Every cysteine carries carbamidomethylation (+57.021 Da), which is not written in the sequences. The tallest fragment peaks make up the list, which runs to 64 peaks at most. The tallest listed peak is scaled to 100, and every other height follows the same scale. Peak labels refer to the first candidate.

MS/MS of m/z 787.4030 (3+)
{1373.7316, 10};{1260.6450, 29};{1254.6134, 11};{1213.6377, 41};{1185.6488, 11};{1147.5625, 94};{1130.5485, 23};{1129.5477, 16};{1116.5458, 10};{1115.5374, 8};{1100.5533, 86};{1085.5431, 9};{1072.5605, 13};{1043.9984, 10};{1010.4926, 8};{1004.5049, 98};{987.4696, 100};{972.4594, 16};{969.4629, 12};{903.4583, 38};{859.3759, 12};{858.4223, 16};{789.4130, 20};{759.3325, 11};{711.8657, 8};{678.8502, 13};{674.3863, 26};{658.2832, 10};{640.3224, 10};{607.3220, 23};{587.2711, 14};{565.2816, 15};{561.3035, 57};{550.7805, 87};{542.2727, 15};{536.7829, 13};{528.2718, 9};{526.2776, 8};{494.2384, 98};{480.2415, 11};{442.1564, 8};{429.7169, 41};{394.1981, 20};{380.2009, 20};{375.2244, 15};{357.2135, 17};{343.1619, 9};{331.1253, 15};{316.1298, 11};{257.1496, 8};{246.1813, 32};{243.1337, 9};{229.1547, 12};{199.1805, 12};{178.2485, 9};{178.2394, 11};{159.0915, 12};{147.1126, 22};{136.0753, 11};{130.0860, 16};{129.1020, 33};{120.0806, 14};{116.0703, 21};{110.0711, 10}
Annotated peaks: 110.0711 [immonium H], 120.0806 [immonium F], 129.1020 [y1-H2O], 130.0860 [y1-NH3], 136.0753 [immonium Y], 147.1126 [y1], 159.0915 [immonium W], 229.1547 [y2-NH3], 243.1337 [int(EL)], 246.1813 [y2], 257.1496 [int(LE(me))], 316.1298 [int(WE)], 331.1253 [int(TND)], 343.1619 [int(NDI)], 357.2135 [y3-H2O], 375.2244 [y3], 394.1981 [b6²⁺], 429.7169 [b7²⁺], 494.2384 [b8²⁺], 526.2776 [b4], 550.7805 [b9²⁺], 561.3035 [y4], 565.2816 [y9-H2O²⁺], 607.3220 [b10²⁺], 640.3224 [b5], 674.3863 [y5], 678.8502 [b11²⁺], 789.4130 [y6], 858.4223 [b7], 903.4583 [y7], 969.4629 [b8-H2O], 987.4696 [b8], 1004.5049 [y8], 1072.5605 [a9], 1100.5533 [b9], 1116.5458 [y18²⁺], 1129.5477 [y9-H2O], 1130.5485 [y9-H2O+i], 1147.5625 [y9], 1185.6488 [a10], 1213.6377 [b10], 1260.6450 [y10], 1373.7316 [y11]
Sequences that fit: {"KPYHNFAELLE(me)TNDIWEVK": "very likely"}
Modifications: methylation on E11
Elemental formula: C110H162N26O32
Theoretical neutral mass: 2359.1848 Da
Precursor error: +1.0 ppm
Intensity explained: 84%
Cleavages seen: 16 of 18
Precursor neutral mass: 2359.187 Da
Order taken from the database: P2-H4

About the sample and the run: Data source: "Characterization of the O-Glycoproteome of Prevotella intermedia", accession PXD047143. The sample was taken from Prevotella intermedia ATCC 25611 = DSM 20706. Experimental condition: strain: ATCC 25611. Proteolytic enzyme: trypsin. Mass spectrometer: Orbitrap Fusion Lumos. Fragmentation method: HCD.